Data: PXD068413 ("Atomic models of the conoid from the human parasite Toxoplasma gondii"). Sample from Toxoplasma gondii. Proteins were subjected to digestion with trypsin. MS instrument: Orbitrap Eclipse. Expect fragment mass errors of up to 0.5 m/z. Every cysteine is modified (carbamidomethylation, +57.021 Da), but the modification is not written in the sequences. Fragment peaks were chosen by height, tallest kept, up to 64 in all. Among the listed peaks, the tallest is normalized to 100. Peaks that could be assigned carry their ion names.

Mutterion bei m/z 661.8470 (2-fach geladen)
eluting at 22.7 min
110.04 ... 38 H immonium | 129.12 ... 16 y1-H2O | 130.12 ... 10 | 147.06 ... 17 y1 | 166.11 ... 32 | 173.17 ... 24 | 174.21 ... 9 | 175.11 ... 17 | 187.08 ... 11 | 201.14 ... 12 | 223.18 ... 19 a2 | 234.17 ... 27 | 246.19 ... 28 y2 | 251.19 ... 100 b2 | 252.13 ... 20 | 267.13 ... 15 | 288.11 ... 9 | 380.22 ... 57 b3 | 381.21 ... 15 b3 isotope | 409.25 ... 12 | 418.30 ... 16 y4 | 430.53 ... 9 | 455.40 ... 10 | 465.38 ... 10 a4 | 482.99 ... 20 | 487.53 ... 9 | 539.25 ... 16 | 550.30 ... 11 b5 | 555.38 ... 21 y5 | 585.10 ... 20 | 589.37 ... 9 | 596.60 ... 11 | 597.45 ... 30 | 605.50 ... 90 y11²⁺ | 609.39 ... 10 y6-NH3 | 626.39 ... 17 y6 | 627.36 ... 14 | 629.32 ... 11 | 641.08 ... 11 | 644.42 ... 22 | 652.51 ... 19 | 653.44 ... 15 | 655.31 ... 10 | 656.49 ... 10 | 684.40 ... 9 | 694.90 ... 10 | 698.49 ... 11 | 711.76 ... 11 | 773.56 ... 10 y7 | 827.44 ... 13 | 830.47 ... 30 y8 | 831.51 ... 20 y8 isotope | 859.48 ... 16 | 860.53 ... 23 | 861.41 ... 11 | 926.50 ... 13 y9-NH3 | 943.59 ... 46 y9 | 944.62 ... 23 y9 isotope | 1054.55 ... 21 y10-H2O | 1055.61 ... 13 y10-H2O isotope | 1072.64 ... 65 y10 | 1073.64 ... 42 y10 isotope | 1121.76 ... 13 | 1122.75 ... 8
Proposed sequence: LHELGFAHGDVK, 0.99
Mods: none | Calculated monoisotopic mass: 1321.6779 Da | Intensity explained: 57% | Bonds covered: 10 of 11 | Protein: non-specific serine/threonine protein kinase (ROP16, A0A125YY08) | Location: 530-541 | Organism: Toxoplasma gondii